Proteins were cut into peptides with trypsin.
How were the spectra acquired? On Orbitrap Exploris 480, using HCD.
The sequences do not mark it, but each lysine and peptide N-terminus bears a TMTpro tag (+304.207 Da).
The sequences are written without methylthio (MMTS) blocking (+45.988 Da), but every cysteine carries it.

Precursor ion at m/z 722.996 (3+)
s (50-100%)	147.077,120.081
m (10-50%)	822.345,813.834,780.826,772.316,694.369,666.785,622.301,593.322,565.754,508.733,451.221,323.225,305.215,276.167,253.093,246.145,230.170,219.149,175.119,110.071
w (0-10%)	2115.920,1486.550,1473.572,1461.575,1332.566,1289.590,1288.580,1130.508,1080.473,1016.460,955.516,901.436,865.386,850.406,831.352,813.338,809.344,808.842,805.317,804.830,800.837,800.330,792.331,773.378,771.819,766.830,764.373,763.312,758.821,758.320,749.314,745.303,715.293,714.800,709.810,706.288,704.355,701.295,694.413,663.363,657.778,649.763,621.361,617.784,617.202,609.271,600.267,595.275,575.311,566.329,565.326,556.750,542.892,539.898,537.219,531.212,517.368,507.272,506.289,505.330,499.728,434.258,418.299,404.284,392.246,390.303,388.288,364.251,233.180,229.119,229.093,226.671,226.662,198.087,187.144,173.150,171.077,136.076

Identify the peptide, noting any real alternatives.
HDSEQDNSDNNTIFVQ
Chance of being right: 0.99

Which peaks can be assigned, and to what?
147.077: y(1), 120.081: imm. F, 110.071: imm. H, 666.785: b(9)(2+), 246.145: y(2), 780.826: b(11)(2+), 822.345: b(12)-H2O(2+), 508.733: b(6)(2+), 772.316: b(11)-NH3(2+), 305.215: intact tag, 565.754: b(7)(2+), 451.221: b(5)(2+), 609.271: b(8)(2+), 715.293: b(10)-NH3(2+), 657.778: b(9)-H2O(2+), 831.352: b(12)(2+), 1016.460: b(6), 229.119: y(2)-NH3, 771.819: b(11)-H2O(2+), 1332.566: b(9), 229.093: int. NN, 499.728: b(6)-H2O(2+), 714.800: b(10)-H2O(2+), 556.750: b(7)-H2O(2+), 773.378: b(4), 1130.508: b(7), 704.355: y(6)-NH3, 600.267: b(8)-H2O(2+), 901.436: b(5)

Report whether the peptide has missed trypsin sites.
Missed cleavages: none.

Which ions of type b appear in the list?
b4, b5, b6, b7, b8, b9, b11 and b12.